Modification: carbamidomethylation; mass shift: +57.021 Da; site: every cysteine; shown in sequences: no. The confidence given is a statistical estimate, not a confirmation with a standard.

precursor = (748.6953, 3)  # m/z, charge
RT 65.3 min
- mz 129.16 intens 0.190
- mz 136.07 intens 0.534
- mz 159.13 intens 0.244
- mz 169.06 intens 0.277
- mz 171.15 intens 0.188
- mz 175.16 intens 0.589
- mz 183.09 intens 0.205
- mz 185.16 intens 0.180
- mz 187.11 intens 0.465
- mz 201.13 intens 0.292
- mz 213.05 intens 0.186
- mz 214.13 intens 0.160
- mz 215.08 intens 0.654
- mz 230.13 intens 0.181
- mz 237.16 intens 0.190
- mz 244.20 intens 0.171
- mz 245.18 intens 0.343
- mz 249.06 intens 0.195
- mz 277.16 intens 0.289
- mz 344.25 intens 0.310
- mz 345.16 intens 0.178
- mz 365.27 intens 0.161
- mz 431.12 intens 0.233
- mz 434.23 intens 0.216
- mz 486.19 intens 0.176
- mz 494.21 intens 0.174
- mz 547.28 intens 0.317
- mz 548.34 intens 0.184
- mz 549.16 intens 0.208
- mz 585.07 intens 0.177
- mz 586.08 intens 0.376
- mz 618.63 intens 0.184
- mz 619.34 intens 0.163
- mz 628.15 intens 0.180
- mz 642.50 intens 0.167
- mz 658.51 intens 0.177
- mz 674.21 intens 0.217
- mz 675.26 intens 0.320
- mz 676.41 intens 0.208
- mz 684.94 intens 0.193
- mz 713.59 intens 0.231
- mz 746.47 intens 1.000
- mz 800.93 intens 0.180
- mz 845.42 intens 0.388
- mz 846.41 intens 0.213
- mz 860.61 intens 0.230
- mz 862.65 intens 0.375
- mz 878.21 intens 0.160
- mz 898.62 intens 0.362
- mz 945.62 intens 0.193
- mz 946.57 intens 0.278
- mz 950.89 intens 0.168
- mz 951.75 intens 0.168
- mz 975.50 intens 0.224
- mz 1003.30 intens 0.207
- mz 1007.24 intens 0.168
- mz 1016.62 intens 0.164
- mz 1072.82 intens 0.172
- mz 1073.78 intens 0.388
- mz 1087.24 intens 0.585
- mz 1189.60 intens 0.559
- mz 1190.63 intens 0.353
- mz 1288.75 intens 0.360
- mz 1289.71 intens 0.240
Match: VDEFEAQHVNETVAQLQMR (prob. 99%)
PTMs: none | Chemical formula: C95H150N28O33S | Theoretical neutral mass: 2243.0641 Da | Error: -0.0 ppm | Cleavages seen: 12 of 18 | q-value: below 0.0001 | From protein: Carbonic anhydrase (cynT, A0R566) | Neutral mass: 2243.064 Da
Ions assigned:
175.16 → y1+ +R
434.23 → y3+ +QM
547.28 → y4+ +L
675.26 → y5+ +Q
746.47 → y6+ +A
845.42 → y7+ +V
946.57 → y8+ +T
1189.60 → y10+ +NE
1288.75 → y11+ +V
713.59 → y12++ +H
950.89 → y16++
215.08 → b2+ +VD
344.25 → b3+ +E
187.11 → a2+
846.41 → y7+ isotope
1190.63 → y10+ isotope
1289.71 → y11+ isotope

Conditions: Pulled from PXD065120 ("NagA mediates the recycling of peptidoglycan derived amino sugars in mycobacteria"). Origin (species): Mycolicibacterium smegmatis. Recorded for this sample: material: whole cells; medium: Middlebrook 7H9; time: mid-exponential phase (OD600 0.8); genotype: wild type. Digestion was done with trypsin. Instrument | Orbitrap Fusion. Fragments were measured at unit resolution, so match them within 0.5 m/z.